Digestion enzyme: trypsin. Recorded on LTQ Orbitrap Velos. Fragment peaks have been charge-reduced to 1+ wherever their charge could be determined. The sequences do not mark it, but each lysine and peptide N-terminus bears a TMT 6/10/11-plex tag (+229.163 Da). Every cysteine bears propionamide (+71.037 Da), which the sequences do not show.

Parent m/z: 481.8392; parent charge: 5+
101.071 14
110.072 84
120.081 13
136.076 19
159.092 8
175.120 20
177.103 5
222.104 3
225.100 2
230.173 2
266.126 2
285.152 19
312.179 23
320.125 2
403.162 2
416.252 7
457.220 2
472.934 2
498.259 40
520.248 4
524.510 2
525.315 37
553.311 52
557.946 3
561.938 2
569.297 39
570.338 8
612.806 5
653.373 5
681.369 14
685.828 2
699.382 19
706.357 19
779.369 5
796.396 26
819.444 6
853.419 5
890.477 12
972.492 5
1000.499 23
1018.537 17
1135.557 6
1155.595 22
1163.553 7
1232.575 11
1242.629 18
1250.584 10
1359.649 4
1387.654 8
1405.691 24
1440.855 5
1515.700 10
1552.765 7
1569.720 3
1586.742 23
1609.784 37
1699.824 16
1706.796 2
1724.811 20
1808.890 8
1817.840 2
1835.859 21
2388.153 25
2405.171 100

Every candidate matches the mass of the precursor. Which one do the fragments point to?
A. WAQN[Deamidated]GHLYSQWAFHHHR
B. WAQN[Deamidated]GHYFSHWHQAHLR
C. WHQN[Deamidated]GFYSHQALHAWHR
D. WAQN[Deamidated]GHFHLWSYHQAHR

C
For the b and y ions, the match counts are 3 for A, 2 for B, 26 for C and 3 for D.

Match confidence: very strong, 99%
Identified fragments: 101.07 = imm Q, 110.07 = imm H, 120.08 = imm F, 136.08 = imm Y, 159.09 = imm W, 175.12 = y1, 225.10 = SH internal, 230.17 = cleaved tag, 266.13 = HQ internal, 285.15 = y4++, 312.18 = y2, 320.13 = N[Deamidated]GF internal, 416.25 = b1, 498.26 = y3, 525.32 = a2, 553.31 = b2, 569.30 = y4, 653.37 = a3, 681.37 = b3, 706.36 = y5, 779.37 = b4-NH3, 796.40 = b4, 819.44 = y6, 853.42 = b5, 890.48 = y7, 1018.54 = y8, 1135.56 = a7, 1155.60 = y9, 1163.55 = b7, 1232.58 = b8-H2O, 1242.63 = y10, 1250.58 = b8, 1359.65 = a9, 1387.65 = b9, 1405.69 = y11, 1515.70 = b10, 1552.77 = y12, 1569.72 = b11-NH3, 1586.74 = b11, 1609.78 = y13, 1699.82 = b12, 1706.80 = y14-H2O, 1724.81 = y14, 1835.86 = y15-NH3, 2405.17 = precursor